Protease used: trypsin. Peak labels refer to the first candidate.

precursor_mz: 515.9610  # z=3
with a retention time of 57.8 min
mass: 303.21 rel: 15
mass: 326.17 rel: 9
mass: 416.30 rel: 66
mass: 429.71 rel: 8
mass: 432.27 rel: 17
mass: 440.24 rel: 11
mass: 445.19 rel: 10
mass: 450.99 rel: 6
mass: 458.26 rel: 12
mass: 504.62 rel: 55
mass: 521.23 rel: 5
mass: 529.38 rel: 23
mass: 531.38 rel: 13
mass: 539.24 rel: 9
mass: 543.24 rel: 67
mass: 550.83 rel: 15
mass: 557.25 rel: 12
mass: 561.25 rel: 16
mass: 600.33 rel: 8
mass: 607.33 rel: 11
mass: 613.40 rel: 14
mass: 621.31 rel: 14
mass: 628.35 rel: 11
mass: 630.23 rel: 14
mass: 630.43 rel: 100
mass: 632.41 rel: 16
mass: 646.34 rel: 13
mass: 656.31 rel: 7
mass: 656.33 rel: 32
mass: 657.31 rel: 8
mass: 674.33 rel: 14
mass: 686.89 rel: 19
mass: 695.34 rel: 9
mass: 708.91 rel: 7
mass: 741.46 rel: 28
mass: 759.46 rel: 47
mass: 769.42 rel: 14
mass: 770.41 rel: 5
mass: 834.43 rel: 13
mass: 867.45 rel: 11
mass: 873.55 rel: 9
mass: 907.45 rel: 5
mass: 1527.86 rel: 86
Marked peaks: y2 (303.21), y3 (416.30), y4 (529.38), y5 (630.43), y6 (759.46), y9^2+ (550.83), y12^2+ (708.91), b5 (561.25), b6 (674.33), y5-NH3 (613.40), y6-H2O (741.46), b5-H2O (543.24), b6-H2O (656.33), b6-NH3 (657.31), b7-H2O (769.42), b7-NH3 (770.41), a6 (646.34), internal TKDI (458.26)
Sequence: ESTKDILETLLKR
Probability: 99%
Modifications: none | Mass error: -10.5 ppm | Precursor neutral mass: 1544.861 Da | Order taken from the database: S2-K4, K12-R13